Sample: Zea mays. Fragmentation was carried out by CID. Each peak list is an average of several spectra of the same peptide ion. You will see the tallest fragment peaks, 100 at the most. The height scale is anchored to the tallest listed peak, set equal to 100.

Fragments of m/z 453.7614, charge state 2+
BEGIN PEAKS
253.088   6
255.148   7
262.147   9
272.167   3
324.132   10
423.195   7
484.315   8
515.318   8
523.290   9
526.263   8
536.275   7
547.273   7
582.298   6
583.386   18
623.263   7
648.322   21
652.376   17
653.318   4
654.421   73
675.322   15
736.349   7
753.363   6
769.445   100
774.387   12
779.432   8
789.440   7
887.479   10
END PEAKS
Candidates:
1. HDAVLVPR	0.99
Modified residues: none
Explained intensity: 60%
Order not shown by the fragments: P7-R8
Peaks accounted for: 253.088 b2 | 255.148 y2-17 | 272.167 y2 | 324.132 b3 | 423.195 b4 | 484.315 y4 | 536.275 b5 | 583.386 y5 | 654.421 y6 | 769.445 y7